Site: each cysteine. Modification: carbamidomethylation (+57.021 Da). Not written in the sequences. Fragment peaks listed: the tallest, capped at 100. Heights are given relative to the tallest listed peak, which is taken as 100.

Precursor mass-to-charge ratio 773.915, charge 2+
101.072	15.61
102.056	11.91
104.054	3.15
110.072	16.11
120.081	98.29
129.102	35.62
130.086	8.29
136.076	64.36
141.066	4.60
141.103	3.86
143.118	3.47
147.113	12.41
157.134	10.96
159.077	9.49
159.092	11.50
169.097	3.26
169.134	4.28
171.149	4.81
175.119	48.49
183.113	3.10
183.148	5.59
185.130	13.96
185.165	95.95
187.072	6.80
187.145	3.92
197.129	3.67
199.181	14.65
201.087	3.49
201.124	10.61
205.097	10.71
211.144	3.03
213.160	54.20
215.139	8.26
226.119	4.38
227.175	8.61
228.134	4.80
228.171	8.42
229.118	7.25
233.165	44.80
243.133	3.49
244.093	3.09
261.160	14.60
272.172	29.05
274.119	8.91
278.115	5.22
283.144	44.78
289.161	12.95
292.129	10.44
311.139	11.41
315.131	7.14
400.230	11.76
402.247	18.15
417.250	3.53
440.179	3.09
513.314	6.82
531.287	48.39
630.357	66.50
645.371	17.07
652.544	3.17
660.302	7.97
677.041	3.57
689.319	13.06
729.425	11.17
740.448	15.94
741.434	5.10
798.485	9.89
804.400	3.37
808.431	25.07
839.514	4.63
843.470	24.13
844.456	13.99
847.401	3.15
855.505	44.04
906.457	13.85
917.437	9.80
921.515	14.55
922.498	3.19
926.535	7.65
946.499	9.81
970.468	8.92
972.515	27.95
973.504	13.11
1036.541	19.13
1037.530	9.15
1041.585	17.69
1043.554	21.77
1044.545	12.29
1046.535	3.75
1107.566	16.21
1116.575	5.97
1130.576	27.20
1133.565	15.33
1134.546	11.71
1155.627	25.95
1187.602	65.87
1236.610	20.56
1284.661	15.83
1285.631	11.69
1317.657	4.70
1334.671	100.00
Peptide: IVFGSAENVVELNR
Reliability: confident, 99%
Also possible: none
Matched intensity: 49%
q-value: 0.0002
Source protein: Endoplasmic reticulum oxidoreductin, putative (Tb08.4A8.590, Q57UW3)
Protein's organism: Trypanosoma brucei
Neutral mass: 1545.815 Da
Marked peaks: y12 (1334.67), F immonium (120.08), a2 (185.17), y5 (630.36), y11 (1187.60), b2 (213.16), y1 (175.12), y4 (531.29), y8 (972.52), y10 (1130.58), y7 (843.47), y9 (1043.55), y3 (402.25), y2 (289.16), E immonium (102.06), y6 (729.43), internal FG (205.10), internal VE-CO (201.12), internal FGS (292.13), internal SA (159.08), internal FGS-H2O (274.12), internal EL-CO (215.14), internal VE (229.12), internal AEN (315.13), internal LN (228.13), y12-NH3 (1317.66), internal SA-H2O (141.07), b4 (417.25), internal AE (201.09), internal EL (243.13), internal EN (244.09)

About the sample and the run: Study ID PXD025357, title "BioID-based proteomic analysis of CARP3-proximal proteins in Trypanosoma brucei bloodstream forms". Organism of origin: Trypanosoma brucei. Conditions of this sample: material: cells; time: bloodstream form. The proteins underwent trypsin digestion. Run on Q Exactive. Charge deconvolution was applied to those fragments whose charge was readable.